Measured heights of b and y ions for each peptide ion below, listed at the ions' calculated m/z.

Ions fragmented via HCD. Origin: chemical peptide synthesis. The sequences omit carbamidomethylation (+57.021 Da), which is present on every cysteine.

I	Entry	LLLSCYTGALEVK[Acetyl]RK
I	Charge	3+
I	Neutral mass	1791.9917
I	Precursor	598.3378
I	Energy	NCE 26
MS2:
147.113, 10 y1
227.175, 200 b2
340.259, 20 b3
473.319, 10 y3
522.314, 20 y9 2+
572.388, 20 y4
603.846, 60 y10 2+
683.861, 180 y11 2+
701.430, 20 y5
727.377, 579 y12 2+
783.919, 999 y13 2+
814.515, 20 y6
840.461, 130 y14 2+
942.573, 40 y8
1043.621, 30 y9
1206.684, 10 y10

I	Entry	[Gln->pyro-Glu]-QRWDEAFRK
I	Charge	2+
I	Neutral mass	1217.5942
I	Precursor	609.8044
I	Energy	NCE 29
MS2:
147.113, 270 y1
268.140, 549 b2
303.214, 40 y2
454.220, 60 b3
521.319, 340 y4
536.752, 999 b8 2+
569.247, 989 b4
650.362, 839 y5
698.289, 280 b5
765.389, 90 y6
769.326, 130 b6
916.395, 140 b7
951.468, 360 y7

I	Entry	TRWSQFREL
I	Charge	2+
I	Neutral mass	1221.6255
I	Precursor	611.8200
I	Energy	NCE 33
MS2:
132.102, 130 y1
258.156, 240 b2
417.246, 70 y3
444.235, 70 b3
481.751, 420 b7 2+
531.267, 70 b4
546.273, 230 b8 2+
561.296, 180 y8 2+
564.314, 130 y4
659.326, 330 b5
692.373, 180 y5
779.405, 509 y6
806.394, 220 b6
965.484, 999 y7

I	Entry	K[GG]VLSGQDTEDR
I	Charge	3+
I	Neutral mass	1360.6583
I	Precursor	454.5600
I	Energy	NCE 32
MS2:
175.119, 320 y1
260.622, 60 y4 2+
271.668, 10 b4 2+
290.146, 390 y2
300.179, 10 b5 2+
318.135, 10 y5 2+
342.214, 300 b2
364.208, 10 b6 2+
419.188, 490 y3
455.298, 350 b3
520.236, 769 y4
542.330, 160 b4
599.351, 200 b5
635.263, 999 y5
727.410, 70 b6
763.322, 30 y6
820.343, 80 y7
842.437, 40 b7
907.375, 110 y8

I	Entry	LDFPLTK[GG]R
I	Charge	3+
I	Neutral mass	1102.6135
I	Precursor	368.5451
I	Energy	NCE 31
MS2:
175.119, 230 y1
229.118, 290 b2
316.198, 10 y4 2+
364.724, 539 y5 2+
376.187, 80 b3
417.257, 200 y2
438.259, 20 y6 2+
473.239, 60 b4
518.305, 999 y3
631.389, 759 y4
728.441, 639 y5

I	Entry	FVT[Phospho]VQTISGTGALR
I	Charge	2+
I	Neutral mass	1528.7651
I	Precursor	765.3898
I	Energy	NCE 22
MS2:
175.119, 60 y1
247.144, 110 b2
416.262, 80 y4
428.158, 130 b3
527.227, 180 b4
574.331, 160 y6
655.285, 190 b5
661.363, 689 y7
774.447, 220 y8
869.417, 70 b7
875.495, 529 y9
956.449, 60 b8
1003.553, 999 y10
1102.621, 130 y11
1283.635, 100 y12

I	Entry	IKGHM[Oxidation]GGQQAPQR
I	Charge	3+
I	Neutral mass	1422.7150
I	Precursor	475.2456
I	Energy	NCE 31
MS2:
175.119, 250 y1
200.619, 260 y3 2+
400.230, 999 y3
413.205, 90 b8 2+
471.267, 619 y4
477.235, 290 b9 2+
512.753, 220 b10 2+
591.775, 509 y11 2+
599.326, 490 y5
655.823, 539 y12 2+
825.404, 60 b8
841.427, 80 y8
988.463, 70 y9

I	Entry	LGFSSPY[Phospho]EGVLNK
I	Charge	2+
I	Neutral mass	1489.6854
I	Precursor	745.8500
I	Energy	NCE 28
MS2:
147.113, 50 y1
171.113, 70 b2
261.156, 110 y2
318.181, 140 b3
374.240, 120 y3
405.213, 100 b4
473.308, 20 y4
492.245, 50 b5
500.231, 470 y8 2+
530.330, 90 y5
543.747, 230 y9 2+
587.263, 40 y10 2+
659.372, 50 y6
660.797, 60 y11 2+
689.308, 20 y12 2+
902.402, 60 y7
999.455, 999 y8
1086.487, 470 y9
1117.460, 20 b10
1173.519, 360 y10
1230.544, 20 b11
1320.587, 20 y11
1377.609, 40 y12